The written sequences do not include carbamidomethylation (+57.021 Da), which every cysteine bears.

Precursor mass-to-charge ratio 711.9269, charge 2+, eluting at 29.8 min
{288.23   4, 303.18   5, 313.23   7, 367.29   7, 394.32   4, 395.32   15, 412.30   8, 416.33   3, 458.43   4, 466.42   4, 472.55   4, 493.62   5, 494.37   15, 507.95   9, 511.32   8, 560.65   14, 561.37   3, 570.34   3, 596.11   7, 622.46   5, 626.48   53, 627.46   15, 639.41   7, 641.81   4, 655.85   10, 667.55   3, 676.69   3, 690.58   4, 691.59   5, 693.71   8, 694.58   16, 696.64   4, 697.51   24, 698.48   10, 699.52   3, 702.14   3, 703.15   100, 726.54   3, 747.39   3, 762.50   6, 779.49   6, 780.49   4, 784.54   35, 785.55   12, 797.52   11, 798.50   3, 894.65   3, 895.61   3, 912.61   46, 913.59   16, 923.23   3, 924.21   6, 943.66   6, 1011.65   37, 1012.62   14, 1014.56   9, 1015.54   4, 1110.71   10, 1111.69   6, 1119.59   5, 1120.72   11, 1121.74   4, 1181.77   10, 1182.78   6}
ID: QLAVVQSAPLIQR
Confidence: 0.99
Mods: none
Precursor error: +2.7 ppm
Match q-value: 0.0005
Source protein: Carboxypeptidase Rv3627c (Rv3627c, O06380)
Neutral mass: 1421.839 Da
Order not fixed by the main ion series: Q1-L2, P9-L10, Q12-R13
Ions assigned:
{288.23   4 [?], 303.18   5 [y2], 313.23   7 [b3], 367.29   7 [?], 394.32   4 [b4-H2O], 395.32   15 [b4-NH3], 412.30   8 [b4], 416.33   3 [y3], 458.43   4 [?], 466.42   4 [?], 472.55   4 [?], 493.62   5 [?], 494.37   15 [b5-NH3], 507.95   9 [?], 511.32   8 [b5], 560.65   14 [?], 561.37   3 [?], 570.34   3 [?], 596.11   7 [?], 622.46   5 [b6-NH3], 626.48   53 [y5], 627.46   15 [y5 iso1], 639.41   7 [b6], 641.81   4 [?], 655.85   10 [?], 667.55   3 [?], 676.69   3 [?], 690.58   4 [?], 691.59   5 [?], 693.71   8 [?], 694.58   16 [?], 696.64   4 [?], 697.51   24 [y6], 698.48   10 [y6 iso1], 699.52   3 [?], 702.14   3 [?], 703.15   100 [precursor-H2O^2], 726.54   3 [b7], 747.39   3 [?], 762.50   6 [?], 779.49   6 [b8-H2O], 780.49   4 [?], 784.54   35 [y7], 785.55   12 [y7 iso1], 797.52   11 [b8], 798.50   3 [b8 iso1], 894.65   3 [?], 895.61   3 [?], 912.61   46 [y8], 913.59   16 [y8 iso1], 923.23   3 [?], 924.21   6 [?], 943.66   6 [?], 1011.65   37 [y9], 1012.62   14 [y9 iso1], 1014.56   9 [?], 1015.54   4 [?], 1110.71   10 [y10], 1111.69   6 [y10 iso1], 1119.59   5 [?], 1120.72   11 [b11], 1121.74   4 [b11 iso1], 1181.77   10 [y11], 1182.78   6 [y11 iso1]}

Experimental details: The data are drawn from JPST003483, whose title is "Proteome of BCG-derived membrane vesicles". The biological material was derived from Mycobacterium tuberculosis variant bovis BCG. Sample details: strain: BCG; material: membrane vesicles; extract: SDS-PAGE in-gel tryptic digest. The protein sample was treated with trypsin for digestion. Source instrument: LTQ Orbitrap Velos Pro. MS2 resolution: low (0.5 m/z tolerance).